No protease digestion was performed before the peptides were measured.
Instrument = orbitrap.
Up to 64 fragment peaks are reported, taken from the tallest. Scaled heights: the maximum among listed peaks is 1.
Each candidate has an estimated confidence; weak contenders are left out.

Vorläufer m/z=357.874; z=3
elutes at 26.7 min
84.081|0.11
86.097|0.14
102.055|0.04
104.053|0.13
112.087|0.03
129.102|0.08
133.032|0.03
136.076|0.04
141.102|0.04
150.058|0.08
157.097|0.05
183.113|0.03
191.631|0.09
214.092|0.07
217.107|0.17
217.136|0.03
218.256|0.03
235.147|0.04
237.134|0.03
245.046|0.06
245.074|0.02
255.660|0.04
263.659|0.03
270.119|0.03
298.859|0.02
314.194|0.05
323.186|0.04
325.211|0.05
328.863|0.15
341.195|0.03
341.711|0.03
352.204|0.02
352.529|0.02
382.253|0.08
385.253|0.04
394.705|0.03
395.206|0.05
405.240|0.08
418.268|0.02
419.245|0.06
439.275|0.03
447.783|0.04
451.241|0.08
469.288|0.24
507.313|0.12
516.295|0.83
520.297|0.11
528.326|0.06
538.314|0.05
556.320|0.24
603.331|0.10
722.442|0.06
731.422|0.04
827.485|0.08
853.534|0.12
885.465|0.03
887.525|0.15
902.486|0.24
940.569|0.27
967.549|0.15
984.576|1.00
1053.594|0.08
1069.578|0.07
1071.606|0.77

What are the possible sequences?
SPRKSPRLM, 0.99

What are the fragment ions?
imm. K-17 84.081
imm. L/I 86.097
imm. M 104.053
imm. R-17 112.087
y1 150.058
a2 157.097
b4^2 235.147
b3-18 323.186
y8^3 328.863
b3 341.195
internal-PRK 382.253
b7^2 405.240
y3 419.245
b4 469.288
y4 516.295
a5 528.326
b5-18 538.314
b5 556.320
y5 603.331
internal-PRKSPR 722.442
y6 731.422
y7 887.525
y8-17 967.549
y8 984.576
precursor 1071.606